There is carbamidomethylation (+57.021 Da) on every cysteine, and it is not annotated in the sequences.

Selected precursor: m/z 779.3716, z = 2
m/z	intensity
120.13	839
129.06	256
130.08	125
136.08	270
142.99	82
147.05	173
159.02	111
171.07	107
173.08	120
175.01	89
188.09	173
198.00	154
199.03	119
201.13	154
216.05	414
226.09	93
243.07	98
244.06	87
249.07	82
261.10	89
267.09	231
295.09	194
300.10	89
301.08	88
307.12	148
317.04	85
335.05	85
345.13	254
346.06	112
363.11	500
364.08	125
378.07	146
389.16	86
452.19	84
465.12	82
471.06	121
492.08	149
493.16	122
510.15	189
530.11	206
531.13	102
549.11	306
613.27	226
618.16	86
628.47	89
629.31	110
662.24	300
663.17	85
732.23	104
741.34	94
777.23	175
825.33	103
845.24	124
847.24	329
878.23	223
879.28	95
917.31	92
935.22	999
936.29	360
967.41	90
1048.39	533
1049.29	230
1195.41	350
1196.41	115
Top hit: NTFFLGTDIGNACK - 99%
Modifications: only the fixed ones | Calculated mass: 1556.7293 Da | Mass error: -0.4 ppm | Intensity explained: 61% | Backbone bonds with an ion: 10 of 13 | From protein: Cytokine-like nuclear factor N-PAC (Ndf, M9MRG2) | Organism: Drosophila melanogaster | Measured neutral mass: 1556.729 Da | Residues whose order the peaks leave open: N1-T2, G6-T7, G10-N11
Marked peaks:
| m/z | ion |
|---|---|
| 935.22 | y9+ |
| 120.13 | F immonium |
| 1048.39 | y10+ |
| 363.11 | b3+ |
| 216.05 | b2+ |
| 936.29 | y9+ isotope |
| 1195.41 | y11+ |
| 549.11 | y5+ |
| 662.24 | y6+ |
| 129.06 | y1-H2O+ |
| 345.13 | b3-H2O+ |
| 1049.29 | y10+ isotope |
| 878.23 | y8+ or b8-H2O+ |
| 510.15 | b4+ |
| 777.23 | y7+ |
| 188.09 | a2+ |
| 147.05 | y1+ |
| 198.00 | b2-H2O+ |
| 492.08 | y4+ or b4-H2O+ |
| 307.12 | y2+ |
| 378.07 | y3+ |
| 364.08 | b3+ isotope |
| 1196.41 | y11+ isotope |
| 917.31 | y9-H2O+ |
| 389.16 | y7++ |
| 335.05 | a3+ |

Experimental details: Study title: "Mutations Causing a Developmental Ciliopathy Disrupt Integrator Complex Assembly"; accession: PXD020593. The study covers Drosophila melanogaster and Homo sapiens. Sample conditions: strain: S2. Enzymatic digestion was performed using trypsin. Run on Orbitrap Fusion. The fragment scans are low resolution (about ±0.5 m/z).